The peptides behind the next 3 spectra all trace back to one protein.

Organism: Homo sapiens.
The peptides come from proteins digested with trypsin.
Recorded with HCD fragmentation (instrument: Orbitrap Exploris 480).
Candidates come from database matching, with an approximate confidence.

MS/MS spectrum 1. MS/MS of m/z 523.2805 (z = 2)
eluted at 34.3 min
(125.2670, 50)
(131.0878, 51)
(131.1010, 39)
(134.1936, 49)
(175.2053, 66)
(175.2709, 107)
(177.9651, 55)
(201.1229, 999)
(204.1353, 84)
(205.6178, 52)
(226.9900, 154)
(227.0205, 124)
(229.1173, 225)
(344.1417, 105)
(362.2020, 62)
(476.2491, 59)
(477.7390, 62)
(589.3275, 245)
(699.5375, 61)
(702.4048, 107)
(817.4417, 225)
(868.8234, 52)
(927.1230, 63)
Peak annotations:
mz,ion
204.1353,y2+
362.2020,y4+
476.2491,y5+
589.3275,y6+
702.4048,y7+
817.4417,y8+
229.1173,b2+
344.1417,b3+
201.1229,a2+
Proposed peptides:
1. DIDILNSAGK, confident, 99%

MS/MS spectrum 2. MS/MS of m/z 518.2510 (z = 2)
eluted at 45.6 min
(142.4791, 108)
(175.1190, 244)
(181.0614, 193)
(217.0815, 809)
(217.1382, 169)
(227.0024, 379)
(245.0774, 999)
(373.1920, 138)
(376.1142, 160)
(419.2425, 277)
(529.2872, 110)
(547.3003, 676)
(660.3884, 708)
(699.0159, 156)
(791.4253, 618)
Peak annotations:
mz,ion
175.1190,y1+
419.2425,y3+
547.3003,y4+
660.3884,y5+
791.4253,y6+
245.0774,b2+
376.1142,b3+
529.2872,y4-H2O+
217.0815,a2+
373.1920,int MLQ
Proposed peptides:
1. DEMLQMIR, confident, 99%

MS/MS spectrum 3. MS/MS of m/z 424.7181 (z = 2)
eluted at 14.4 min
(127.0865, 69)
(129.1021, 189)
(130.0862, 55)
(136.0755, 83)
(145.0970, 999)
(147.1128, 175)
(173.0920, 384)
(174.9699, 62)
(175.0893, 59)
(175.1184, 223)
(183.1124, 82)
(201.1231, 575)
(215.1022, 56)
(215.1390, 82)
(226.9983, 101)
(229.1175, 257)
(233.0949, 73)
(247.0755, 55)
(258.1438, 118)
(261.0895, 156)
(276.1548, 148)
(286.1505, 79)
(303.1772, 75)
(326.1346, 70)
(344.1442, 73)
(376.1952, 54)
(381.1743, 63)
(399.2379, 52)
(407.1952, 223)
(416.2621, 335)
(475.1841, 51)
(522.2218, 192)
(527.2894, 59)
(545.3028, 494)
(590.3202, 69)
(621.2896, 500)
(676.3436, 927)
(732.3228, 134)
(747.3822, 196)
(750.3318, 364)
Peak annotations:
mz,ion
175.1184,y1+
303.1772,y2+
416.2621,y3+
545.3028,y4+
676.3436,y5+
747.3822,y6+
173.0920,b2+
286.1505,y2-NH3+
399.2379,y3-NH3+
527.2894,y4-H2O+
145.0970,a2+
233.0949,int ME-CO
261.0895,int ME
Proposed peptides:
1. TAMELQR, confident, 99%

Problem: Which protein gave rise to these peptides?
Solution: SWI/SNF-related matrix-associated actin-dependent regulator of chromatin subfamily A member 5 (SMARCA5, O60264).

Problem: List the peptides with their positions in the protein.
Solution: DIDILNSAGK (431-440), DEMLQMIR (648-655), TAMELQR (993-999).

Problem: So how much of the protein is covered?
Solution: 25/1052 residues (2%).